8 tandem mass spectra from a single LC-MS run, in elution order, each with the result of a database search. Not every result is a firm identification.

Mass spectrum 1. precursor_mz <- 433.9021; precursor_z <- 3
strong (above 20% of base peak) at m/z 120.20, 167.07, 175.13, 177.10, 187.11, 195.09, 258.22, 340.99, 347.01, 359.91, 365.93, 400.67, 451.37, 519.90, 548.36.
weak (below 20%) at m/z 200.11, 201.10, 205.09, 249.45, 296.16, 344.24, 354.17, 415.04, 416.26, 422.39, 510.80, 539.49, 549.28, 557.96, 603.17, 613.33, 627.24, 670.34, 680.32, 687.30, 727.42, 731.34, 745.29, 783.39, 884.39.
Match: GFGHTLGN[Deamidated]ALRR
Match probability: 90%
Annotated peaks: y4++ at 258.22, y8++ at 451.37, a2 at 177.10, y10++ at 548.36, y1 at 175.13, y9+++ at 347.01, y10+++ at 365.93, y7++ at 400.67, imm F at 120.20, y9++ at 519.90, b2-H2O at 187.11, y10-H2O++ at 539.49, b7 at 670.34, y11+++ at 415.04, b2 at 205.09, y6++ at 344.24, y9-H2O++ at 510.80, b4++ at 200.11, y6 at 687.30, y7-NH3 at 783.39

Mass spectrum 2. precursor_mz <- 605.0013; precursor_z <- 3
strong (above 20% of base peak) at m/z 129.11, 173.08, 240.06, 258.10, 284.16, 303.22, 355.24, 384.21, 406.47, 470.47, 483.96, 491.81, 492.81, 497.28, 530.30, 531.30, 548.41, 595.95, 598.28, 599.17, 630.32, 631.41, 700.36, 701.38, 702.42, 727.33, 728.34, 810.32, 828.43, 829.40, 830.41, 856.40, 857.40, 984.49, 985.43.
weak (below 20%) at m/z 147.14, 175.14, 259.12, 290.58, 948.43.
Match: RLNITEEQQAVLN[Deamidated]RK
Match probability: 95%
Annotated peaks: y6 at 701.38, b6 at 727.33, y5 at 630.32, y4 at 531.30, b7 at 856.40, y7 at 829.40, parent-H2O+++ at 599.17, b4 at 497.28, b8 at 984.49, a1 at 129.11, b5 at 598.28, b6 13C at 728.34, b7 13C at 857.40, y7 13C at 830.41, y6 13C at 702.42, b8++ at 492.81, b8 13C at 985.43, y2 at 303.22, y5 13C at 631.41, b3 at 384.21, y1 at 147.14

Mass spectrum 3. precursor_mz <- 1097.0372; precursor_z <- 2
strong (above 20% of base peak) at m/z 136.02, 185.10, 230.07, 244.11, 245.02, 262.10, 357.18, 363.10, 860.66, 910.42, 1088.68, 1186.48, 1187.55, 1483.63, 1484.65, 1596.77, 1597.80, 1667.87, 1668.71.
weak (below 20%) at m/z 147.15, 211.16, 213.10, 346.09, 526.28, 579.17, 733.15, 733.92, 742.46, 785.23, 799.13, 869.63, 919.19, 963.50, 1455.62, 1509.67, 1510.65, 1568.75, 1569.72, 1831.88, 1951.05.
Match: VLENAEGDRTTPSIIAYTQD
Match probability: 90%
Annotated peaks: y2-H2O at 244.11, y2 at 262.10, b11 at 1186.48, y3 at 363.10, y16-H2O++ at 860.66, b15 13C at 1597.80, b14 at 1483.63, b11 13C at 1187.55, b15 at 1596.77, b14 13C at 1484.65, y8 at 910.42, a2 at 185.10, b16 13C at 1668.71, b16 at 1667.87, imm Y at 136.02, y16++ at 869.63, y3-NH3 at 346.09, a15 at 1568.75, b14++ at 742.46, a14 at 1455.62, y5-H2O at 579.17, y4 at 526.28, b2 at 213.10, b15++ at 799.13

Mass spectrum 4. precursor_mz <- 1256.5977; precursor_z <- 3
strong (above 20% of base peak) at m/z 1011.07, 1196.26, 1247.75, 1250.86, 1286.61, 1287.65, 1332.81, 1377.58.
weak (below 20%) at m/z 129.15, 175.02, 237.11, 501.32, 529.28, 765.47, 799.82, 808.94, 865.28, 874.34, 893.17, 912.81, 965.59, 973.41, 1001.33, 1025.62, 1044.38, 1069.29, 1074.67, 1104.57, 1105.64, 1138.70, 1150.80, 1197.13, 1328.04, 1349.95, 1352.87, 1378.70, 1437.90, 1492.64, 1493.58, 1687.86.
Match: TTESQTHREMASGLSMPVGFKN[Deamidated]GTDGSLATAINAMR
Match probability: 85%
Lower-ranked matches: anything else 15%
Annotated peaks: parent-H2O+++ at 1250.86, b22++ or y24-H2O++ at 1196.26, y20++ at 1011.07, y14 at 1377.58, b25++ at 1332.81, b21++ at 1138.70, y15 at 1492.64, b15-H2O++ at 799.82, y11 at 1104.57, y14 13C at 1378.70, b15++ at 808.94, y15 13C at 1493.58, y18++ at 912.81, b20++ or y31+++ at 1074.67, b5-H2O at 529.28, y27++ at 1349.95, b14++ at 765.47, b16++ at 874.34, y11 13C at 1105.64, b19++ at 1001.33

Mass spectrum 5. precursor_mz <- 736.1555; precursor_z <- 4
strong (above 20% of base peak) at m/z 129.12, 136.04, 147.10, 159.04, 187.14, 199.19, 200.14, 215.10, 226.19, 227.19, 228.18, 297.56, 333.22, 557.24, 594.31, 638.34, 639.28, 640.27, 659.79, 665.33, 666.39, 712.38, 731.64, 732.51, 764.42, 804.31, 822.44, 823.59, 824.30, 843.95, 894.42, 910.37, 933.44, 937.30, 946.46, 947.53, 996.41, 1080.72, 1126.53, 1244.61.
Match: RIPVQAVWAGW[Dioxidation]GHASENPKLPELLLK
Match probability: 30%
Lower-ranked matches: RIPVQAVW[Dioxidation]AGWGHASENPKLPELLLK 5%; anything else 65%
The peaks do not settle the modification site.
Annotated peaks (first sequence): b17++ at 946.46, parent-H2O++++ at 731.64, a1 or y1-H2O at 129.12, b7 at 764.42, imm W at 159.04, b6 at 665.33, y6 at 712.38, b6++ at 333.22, y15++ at 823.59, b5++ at 297.56, y1 at 147.10, b5 at 594.31, y18++ at 996.41, y19-H2O++ at 1080.72

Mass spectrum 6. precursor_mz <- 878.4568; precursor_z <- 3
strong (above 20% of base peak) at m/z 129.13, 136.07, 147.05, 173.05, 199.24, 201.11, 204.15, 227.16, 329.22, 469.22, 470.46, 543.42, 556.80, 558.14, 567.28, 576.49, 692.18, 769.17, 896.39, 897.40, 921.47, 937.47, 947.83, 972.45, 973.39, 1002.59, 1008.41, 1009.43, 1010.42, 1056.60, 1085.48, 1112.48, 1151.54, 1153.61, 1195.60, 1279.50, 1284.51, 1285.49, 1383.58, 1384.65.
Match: GGRIFSFTALTVVGDGN[Deamidated]GRVGFGYGK
Match probability: 80%
Lower-ranked matches: anything else 20%
Annotated peaks: imm Y at 136.07, y20++ at 1008.41, y13 at 1284.51, y11++ at 556.80, y1-H2O at 129.13, b11 at 1151.54, b9 at 937.47, b9++ at 469.22, y14 at 1383.58, y13 13C at 1285.49, y14 13C at 1384.65, b11++ at 576.49, y11 at 1112.48, y14++ at 692.18, y2 at 204.15, y1 at 147.05

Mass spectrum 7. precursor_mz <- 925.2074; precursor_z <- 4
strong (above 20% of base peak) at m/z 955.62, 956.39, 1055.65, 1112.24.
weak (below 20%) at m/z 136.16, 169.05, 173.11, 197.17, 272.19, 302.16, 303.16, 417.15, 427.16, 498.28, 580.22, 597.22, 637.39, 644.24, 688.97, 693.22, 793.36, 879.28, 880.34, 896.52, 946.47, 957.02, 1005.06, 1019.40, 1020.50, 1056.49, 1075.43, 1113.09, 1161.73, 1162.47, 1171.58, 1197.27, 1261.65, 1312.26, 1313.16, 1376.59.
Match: TAEDYLGEPVTEAVITVPAYFN[Deamidated]DAQRQATKDAGR
Match probability: 40%
Lower-ranked matches: TAEDYLGEPVTEAVITVPAYFNDAQRQ[Deamidated]ATKDAGR 20%; TAEDYLGEPVTEAVITVPAYFNDAQ[Deamidated]RQATKDAGR 20%; anything else 20%
The peaks do not settle the modification site.
Annotated peaks (first sequence): y17++ at 955.62, y19++ at 1055.65, y20++ at 1112.24, y18++ at 1005.06, y21++ at 1161.73, b8 at 879.28, y17+++ at 637.39, y22++ at 1197.27, y24++ at 1312.26, b6 at 693.22, y17-H2O++ at 946.47, y3 at 303.16, y23++ at 1261.65, b10 at 1075.43, imm Y at 136.16, b8 13C at 880.34, b5 at 580.22, b13 at 1376.59, b3 at 302.16, b2 at 173.11, b4 at 417.15

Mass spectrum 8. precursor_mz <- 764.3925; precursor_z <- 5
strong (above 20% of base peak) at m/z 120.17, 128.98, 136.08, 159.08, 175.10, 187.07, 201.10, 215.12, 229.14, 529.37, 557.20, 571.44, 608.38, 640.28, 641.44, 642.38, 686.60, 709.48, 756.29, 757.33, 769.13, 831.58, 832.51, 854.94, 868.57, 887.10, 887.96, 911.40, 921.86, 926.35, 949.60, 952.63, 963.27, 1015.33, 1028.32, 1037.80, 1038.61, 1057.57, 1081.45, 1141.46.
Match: DLEKWQNNLLPSRQFGFIVLTTSAGIMDHEEAR selected as M+2
Match probability: 90%
Annotated peaks: a2 at 201.10, y13++ at 709.48, y23+++ at 854.94, imm W at 159.08, y6 at 756.29, y5 at 641.44, imm F at 120.17, y1 at 175.10, b17++ at 1037.80, y9 at 1057.57, y11++ at 608.38, b9 at 1141.46, b8 at 1028.32, y9++ at 529.37, b9++ at 571.44, b2 at 229.14

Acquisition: Protease: trypsin. The instrument in this experiment was Orbitrap Fusion; ions were fragmented by HCD. Fragment masses are of low resolution, good to about 0.5 m/z.